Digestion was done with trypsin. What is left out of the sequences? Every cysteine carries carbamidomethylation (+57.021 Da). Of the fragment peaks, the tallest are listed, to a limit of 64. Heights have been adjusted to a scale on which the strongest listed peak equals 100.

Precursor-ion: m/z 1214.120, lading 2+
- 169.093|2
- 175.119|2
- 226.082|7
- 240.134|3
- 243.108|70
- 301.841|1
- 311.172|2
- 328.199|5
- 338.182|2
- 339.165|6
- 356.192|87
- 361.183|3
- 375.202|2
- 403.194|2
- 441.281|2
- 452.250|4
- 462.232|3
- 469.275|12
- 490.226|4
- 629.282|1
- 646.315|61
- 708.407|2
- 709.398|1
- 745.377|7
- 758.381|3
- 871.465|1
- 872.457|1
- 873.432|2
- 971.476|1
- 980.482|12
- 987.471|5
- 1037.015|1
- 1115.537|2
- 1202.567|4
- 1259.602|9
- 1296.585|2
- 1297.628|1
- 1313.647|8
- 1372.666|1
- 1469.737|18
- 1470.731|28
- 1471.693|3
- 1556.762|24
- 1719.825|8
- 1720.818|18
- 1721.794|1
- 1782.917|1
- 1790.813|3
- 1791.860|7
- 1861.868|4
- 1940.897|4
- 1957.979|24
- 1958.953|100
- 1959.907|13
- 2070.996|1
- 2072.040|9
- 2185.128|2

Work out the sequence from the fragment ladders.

The precursor at m/z 1214.120, charge 2+, has a neutral mass of 2426.225 Da.

y-ion series, C-terminus onward, starting at 19.018 (water plus a proton):
y1 175.119: +156.101 = R
y? 361.183: +186.064 = a gap that could be W, or A + D, or E + G
y? 462.232: +101.049 = T
y? 646.315: +184.083 = a gap that could be P + S
y? 745.377: +99.062 = V
y? 873.432: +128.055 = Q
y? 987.471: +114.039 = N
y? 1115.537: +128.066 = Q
y? 1202.567: +87.030 = S
y? 1259.602: +57.035 = G
y? 1372.666: +113.064 = L/I
y? 1469.737: +97.071 = P
y? 1556.762: +87.025 = S
y? 1719.825: +163.063 = Y
y? 1958.953: +239.128 = a gap, left open
y? 2072.040: +113.087 = L/I
y? 2185.128: +113.088 = L/I
Intact peptide (MH+) less the final y ion: 242.10 = a gap that could be N + Q

b series (read from the N-terminus; start 1.007, a proton):
b2 243.108: +242.101 = a gap that could be N + Q
b3 356.192: +113.084 = L/I
b4 469.275: +113.083 = L/I
b? 708.407: +239.132 = a gap, left open
b? 871.465: +163.058 = Y

Sequence with mass gaps: [242.101 Da]LL[239.132 Da]YSPLGSQNQV[184.083 Da]T[186.064 Da]R. L = Leu or Ile.

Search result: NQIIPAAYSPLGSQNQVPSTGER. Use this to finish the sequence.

Gap 242.101 -> NQ (242.102)
Gap 239.132 -> PAA (239.127)
Gap 184.083 -> PS (184.085)
Gap 186.064 -> GE (186.064)
Total: 2426.219 Da calculated, 2426.225 Da from the precursor.

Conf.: 99%
Assignments: {"y(1) +R": 175.12, "y(3) +GE": 361.18, "y(4) +T": 462.23, "y(6) +PS": 646.32, "y(7) +V": 745.38, "y(8) +Q": 873.43, "y(9) +N": 987.47, "y(10) +Q": 1115.54, "y(11) +S": 1202.57, "y(12) +G": 1259.60, "y(13) +L": 1372.67, "y(14) +P": 1469.74, "y(15) +S": 1556.76, "y(16) +Y": 1719.83, "y(18) +AA": 1861.87, "y(19) +P": 1958.95, "y(20) +I": 2072.04, "y(21) +I": 2185.13, "b(2) +NQ": 243.11, "b(3) +I": 356.19, "b(4) +I": 469.28, "b(7) +PAA": 708.41, "b(8) +Y": 871.47, "y(6)-NH3": 629.28, "y(19)-NH3(2+)": 971.48, "b(2)-NH3": 226.08, "b(3)-H2O": 338.18, "b(3)-NH3": 339.17, "b(4)-NH3": 452.25, "a(3)": 328.20, "a(4)": 441.28, "internal PAA": 240.13, "internal PAAY": 403.19, "internal PAAYS": 490.23, "y(14) M+1": 1470.73}